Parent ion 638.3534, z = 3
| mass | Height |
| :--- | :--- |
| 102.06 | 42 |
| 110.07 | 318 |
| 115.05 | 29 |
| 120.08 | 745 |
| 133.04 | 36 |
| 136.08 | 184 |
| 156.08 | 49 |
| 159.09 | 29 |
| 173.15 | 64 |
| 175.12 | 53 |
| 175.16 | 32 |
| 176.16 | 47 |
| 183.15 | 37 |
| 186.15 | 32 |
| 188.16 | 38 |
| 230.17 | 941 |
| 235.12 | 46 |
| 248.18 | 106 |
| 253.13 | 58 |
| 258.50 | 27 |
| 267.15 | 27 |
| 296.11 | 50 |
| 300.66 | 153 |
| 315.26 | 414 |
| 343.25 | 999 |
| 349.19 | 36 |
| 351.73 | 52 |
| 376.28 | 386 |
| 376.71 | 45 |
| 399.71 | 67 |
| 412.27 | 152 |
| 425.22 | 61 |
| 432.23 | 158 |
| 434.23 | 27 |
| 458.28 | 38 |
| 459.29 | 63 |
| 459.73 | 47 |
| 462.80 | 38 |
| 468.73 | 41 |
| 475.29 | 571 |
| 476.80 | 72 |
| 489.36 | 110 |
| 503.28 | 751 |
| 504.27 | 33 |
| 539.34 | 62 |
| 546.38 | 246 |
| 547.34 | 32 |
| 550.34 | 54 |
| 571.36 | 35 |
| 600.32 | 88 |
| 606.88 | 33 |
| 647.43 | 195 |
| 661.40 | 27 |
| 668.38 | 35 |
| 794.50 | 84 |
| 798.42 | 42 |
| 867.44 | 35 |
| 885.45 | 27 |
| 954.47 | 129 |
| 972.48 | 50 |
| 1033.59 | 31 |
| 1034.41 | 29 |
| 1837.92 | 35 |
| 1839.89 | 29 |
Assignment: (+229.16)-SDAPPTSSFFTGLK(+229.16) (0.99)
Modifications: a TMT 6/10/11-plex tag on the N-terminus and a TMT 6/10/11-plex tag on K14; Chemical formula: C82[13C]8H139N17[15N]2O26; Monoisotopic mass: 1912.0348 Da; Precursor error: +1.9 ppm; Backbone bonds with an ion: 10 of 13; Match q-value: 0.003; Source protein: SH3 domain-binding protein 4 (Sh3bp4, Q921I6); Position in protein: 256-269; Organism: Mus musculus; Order taken from the database: S1-D2, A3-P4, P5-T6
Marked peaks:
120.08,immonium F
230.17,whole tag
376.28,y1
432.23,b2
489.36,y2
546.38,y3
600.32,b4
647.43,y4
794.50,y5
798.42,b6
867.44,b7-H2O
885.45,b7
954.47,b8-H2O
972.48,b8

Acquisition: Sample from Mus musculus. Experimental condition: material: primary lung fibroblasts; tmt channels: control, hypoosmotic, hyperosmotic, low temperature, high temperature (duplicates) mixed in one run. Protease for the digest: trypsin. Data were collected with HCD fragmentation on Q Exactive.